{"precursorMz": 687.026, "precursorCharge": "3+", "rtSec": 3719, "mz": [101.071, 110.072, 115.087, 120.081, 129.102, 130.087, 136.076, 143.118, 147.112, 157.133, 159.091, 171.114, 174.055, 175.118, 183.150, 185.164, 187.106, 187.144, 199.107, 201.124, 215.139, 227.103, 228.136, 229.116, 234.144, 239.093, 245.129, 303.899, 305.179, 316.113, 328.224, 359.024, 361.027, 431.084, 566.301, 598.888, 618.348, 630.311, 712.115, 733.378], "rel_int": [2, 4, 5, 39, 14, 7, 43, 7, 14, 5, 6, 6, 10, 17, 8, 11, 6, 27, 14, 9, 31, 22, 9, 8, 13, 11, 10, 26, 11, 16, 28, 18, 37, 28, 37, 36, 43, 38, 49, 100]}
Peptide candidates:
  TILLPEYSYFVDEALASK, probability 90%
Intensity explained: 52%
Bonds covered: 7 of 17
Assignments:
imm. F: 120.081
y1-H2O: 129.102
y1-NH3: 130.087
imm. Y: 136.076
y1: 147.112
a2: 187.144
internal PE-CO: 199.107
y4-NH3++: 201.124
b2: 215.139
internal PE: 227.103
y2: 234.144
y3: 305.179
internal DEA: 316.113
b3: 328.224
y6: 618.348
y7: 733.378

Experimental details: In terms of species, the sample is from Polytomella sp. SAG 198.80. Conditions of this sample: strain: SAG 198.80; material: cells; medium: HAP medium with acetate (1 gC/L); time: exponential growth phase. Protease used: trypsin. MS used: Q Exactive HF.